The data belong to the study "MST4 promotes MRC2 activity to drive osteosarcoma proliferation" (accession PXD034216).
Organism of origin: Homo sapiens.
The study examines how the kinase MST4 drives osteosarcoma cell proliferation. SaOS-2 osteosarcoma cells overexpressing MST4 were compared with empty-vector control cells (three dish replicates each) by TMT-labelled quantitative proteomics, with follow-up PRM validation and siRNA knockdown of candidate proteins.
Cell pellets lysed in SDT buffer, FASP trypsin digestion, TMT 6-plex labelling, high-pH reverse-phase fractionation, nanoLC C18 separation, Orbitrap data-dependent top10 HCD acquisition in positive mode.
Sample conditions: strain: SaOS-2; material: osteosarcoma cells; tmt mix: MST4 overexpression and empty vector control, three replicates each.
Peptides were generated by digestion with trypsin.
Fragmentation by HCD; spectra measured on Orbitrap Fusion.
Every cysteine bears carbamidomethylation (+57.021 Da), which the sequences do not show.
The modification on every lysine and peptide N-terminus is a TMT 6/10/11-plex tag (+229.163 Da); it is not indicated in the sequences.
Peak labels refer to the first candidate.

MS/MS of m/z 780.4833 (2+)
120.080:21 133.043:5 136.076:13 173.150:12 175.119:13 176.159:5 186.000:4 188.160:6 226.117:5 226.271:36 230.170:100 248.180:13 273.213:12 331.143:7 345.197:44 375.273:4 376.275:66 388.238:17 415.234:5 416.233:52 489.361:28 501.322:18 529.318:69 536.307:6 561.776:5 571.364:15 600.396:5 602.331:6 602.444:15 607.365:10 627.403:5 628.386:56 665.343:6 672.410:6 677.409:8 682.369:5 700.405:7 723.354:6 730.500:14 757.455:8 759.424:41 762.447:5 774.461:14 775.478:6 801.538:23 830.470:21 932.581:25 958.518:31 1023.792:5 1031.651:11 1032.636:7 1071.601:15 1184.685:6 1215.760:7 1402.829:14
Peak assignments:
cleaved tag	230.170
b(3)	529.318
y(1)	376.275
b(4)	628.386
b(2)	416.233
b(1)	345.197
b(5)	759.424
b(7)	958.518
y(2)	489.361
y(6)	932.581
y(5)	801.538
b(6)	830.470
a(3)	501.322
a(2)	388.238
y(3)	602.444
b(8)	1071.601
y(4)	730.500
y(7)	1031.651
y(9)	1215.760
internal-MAQ	331.143
b(9)	1184.685
internal-ALVM	415.234
Call: DALVMAQILK
Confidence: 99%
Error: -0.1 ppm; Matched intensity: 69%; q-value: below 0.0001; Source protein: Transcription initiation factor TFIID subunit 9B (TAF9B, Q9HBM6); Residues the ladder does not order: none